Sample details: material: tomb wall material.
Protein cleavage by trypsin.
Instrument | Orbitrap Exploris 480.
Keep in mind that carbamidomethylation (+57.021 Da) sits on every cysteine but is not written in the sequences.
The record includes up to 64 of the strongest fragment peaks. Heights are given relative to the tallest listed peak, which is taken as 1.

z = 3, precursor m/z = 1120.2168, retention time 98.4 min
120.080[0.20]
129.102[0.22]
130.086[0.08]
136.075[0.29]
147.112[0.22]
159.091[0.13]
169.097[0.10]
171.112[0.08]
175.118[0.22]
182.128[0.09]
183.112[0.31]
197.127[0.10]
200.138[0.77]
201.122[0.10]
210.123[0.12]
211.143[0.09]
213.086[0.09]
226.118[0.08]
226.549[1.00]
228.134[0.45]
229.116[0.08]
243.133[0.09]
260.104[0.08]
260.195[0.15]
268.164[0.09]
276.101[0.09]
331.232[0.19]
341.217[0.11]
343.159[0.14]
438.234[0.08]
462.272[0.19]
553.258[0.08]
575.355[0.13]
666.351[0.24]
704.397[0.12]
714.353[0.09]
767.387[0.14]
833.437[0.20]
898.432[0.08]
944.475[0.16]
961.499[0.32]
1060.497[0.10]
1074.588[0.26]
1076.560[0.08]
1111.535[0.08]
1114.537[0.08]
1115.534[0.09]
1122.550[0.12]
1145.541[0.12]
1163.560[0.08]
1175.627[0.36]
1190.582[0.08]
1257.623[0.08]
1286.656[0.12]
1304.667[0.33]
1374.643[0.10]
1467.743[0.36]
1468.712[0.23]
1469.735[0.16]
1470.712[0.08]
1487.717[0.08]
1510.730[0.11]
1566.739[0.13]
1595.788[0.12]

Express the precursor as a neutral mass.
3357.629 Da, obtained as 3 × (m/z − 1.00728).

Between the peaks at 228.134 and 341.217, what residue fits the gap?
Here the gap is 113.083, a match for leucine or isoleucine (L/I) with its residue mass of 113.084.

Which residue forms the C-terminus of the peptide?
Lysine [K].

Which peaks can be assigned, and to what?
147.112 = y1, 260.195 = y2, 331.232 = y3, 462.272 = y4, 575.355 = y5, 704.397 = y6, 833.437 = y7, 961.499 = y8, 1074.588 = y9, 1175.627 = y10, 1304.667 = y11, 1467.743 = y12, 1595.788 = y13, 228.134 = b2, 341.217 = b3, 1374.643 = b12, 129.102 = y1-18, 130.086 = y1-17, 944.475 = y8-17, 1286.656 = y11-18, 210.123 = b2-18, 438.234 = b4-18, 553.258 = b5-17, 767.387 = b7-17, 898.432 = b8-17, 1470.712 = b13-17, 200.138 = a2, 201.122 = internal LD-28, 229.116 = internal LD, 243.133 = internal LE, 276.101 = internal M[Oxidation]Q, 343.159 = internal LDN, 136.075 = immonium Y

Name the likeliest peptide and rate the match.
QVLDNLTMEKSDLEM[Oxidation]QYETLQEELMALK
Confidence: strong, 90%